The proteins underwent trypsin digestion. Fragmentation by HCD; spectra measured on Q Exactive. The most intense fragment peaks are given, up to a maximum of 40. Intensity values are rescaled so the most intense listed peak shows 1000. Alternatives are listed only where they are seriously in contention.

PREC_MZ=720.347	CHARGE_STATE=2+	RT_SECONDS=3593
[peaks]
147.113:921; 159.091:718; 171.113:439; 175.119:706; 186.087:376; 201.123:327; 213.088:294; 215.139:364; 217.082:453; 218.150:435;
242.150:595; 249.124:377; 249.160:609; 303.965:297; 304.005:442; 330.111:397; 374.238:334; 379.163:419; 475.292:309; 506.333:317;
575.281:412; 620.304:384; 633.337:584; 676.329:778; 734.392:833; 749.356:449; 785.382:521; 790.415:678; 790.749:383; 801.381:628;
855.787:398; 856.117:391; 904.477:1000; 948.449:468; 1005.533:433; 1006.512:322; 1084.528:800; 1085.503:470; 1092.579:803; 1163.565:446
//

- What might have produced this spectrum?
    DTMSTGLTGAMGVAK (99%)

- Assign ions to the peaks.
  147.113 (y1), 201.123 (y2-NH3), 217.082 (b2), 218.150 (y2), 330.111 (b3-H2O), 374.238 (y4), 633.337 (y7), 734.392 (y8), 904.477 (y10), 1005.533 (y11), 1092.579 (y12)

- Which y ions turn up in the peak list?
  y1, y2, y4, y7, y8, y10, y11 and y12.

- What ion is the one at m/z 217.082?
  It is b2 at m/z 217.082: the first 2 residues (DT), charge 1+.

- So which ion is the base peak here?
  m/z 904.477 is y10: the last 10 residues (GLTGAMGVAK), charge 1+.